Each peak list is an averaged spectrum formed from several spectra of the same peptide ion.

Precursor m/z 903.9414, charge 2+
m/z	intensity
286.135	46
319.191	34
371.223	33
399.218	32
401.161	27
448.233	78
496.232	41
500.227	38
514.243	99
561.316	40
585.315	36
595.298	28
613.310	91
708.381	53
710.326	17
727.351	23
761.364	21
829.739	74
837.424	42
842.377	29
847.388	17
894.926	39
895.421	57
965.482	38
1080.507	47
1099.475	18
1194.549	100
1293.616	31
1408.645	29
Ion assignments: 286.14 = b3 | 319.19 = y3 | 371.22 = a4 | 399.22 = b4 | 401.16 = int. GDLD | 448.23 = y4 | 496.23 = b5-18 | 514.24 = b5 | 561.32 = y5 | 585.32 = a6 | 595.30 = b6-18 | 613.31 = b6 | 708.38 = y6 | 710.33 = b7-17 | 727.35 = b7 | 761.36 = y13(2+) | 837.42 = y7 | 842.38 = b8 | 847.39 = y15(2+) | 894.93 = precursor-18(2+) | 895.42 = precursor-17(2+) | 965.48 = y8 | 1080.51 = y9 | 1099.48 = b10 | 1194.55 = y10 | 1293.62 = y11 | 1408.65 = y12
Likeliest peptide: LGDLDVNDQEFIEATK
Reliability: 0.99
Molecular formula: C78H123N19O30; Calculated mass: 1805.8683 Da; Stretches of unproven order: G2-D3, A14-K16

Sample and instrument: The origin of the sample is Zea mays. Dissociation method: CID.